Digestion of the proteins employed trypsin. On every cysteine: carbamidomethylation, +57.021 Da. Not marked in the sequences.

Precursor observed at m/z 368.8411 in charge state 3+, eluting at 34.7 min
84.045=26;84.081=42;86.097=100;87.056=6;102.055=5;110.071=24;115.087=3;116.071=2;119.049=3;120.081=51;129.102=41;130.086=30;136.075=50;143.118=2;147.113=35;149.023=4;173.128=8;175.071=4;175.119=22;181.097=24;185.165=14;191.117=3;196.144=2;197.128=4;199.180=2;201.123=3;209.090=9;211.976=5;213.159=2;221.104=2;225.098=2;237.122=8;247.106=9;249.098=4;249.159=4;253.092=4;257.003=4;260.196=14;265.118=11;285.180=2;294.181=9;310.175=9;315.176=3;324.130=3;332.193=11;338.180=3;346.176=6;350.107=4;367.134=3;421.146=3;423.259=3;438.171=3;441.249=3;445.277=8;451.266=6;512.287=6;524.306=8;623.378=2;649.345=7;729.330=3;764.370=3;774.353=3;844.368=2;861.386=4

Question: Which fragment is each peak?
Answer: 84.045 [immonium E-H2O], 84.081 [immonium K-NH3], 87.056 [immonium N], 102.055 [a1], 110.071 [immonium H], 120.081 [immonium F], 129.102 [y1-H2O], 130.086 [y1-NH3], 147.113 [y1], 209.090 [b2-H2O], 294.181 [y2], 324.130 [int(DHA)], 367.134 [int(NDH)], 438.171 [int(NDHA)], 441.249 [y3], 512.287 [y4], 649.345 [y5], 764.370 [y6], 861.386 [y7-NH3]

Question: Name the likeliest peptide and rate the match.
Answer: EPNDHAFFK
Conf.: near certain, 99%

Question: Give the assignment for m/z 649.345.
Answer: Peak at m/z 649.345, assigned y5: the last 5 residues (HAFFK), charge 1+.

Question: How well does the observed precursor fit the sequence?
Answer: m/z calculated: 368.8418. Resulting error: -1.9 ppm.

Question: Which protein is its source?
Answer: Thimet oligopeptidase (M03 family) (G4LW91), residues 667 to 675.

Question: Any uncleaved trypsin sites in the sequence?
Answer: Missed sites: 0.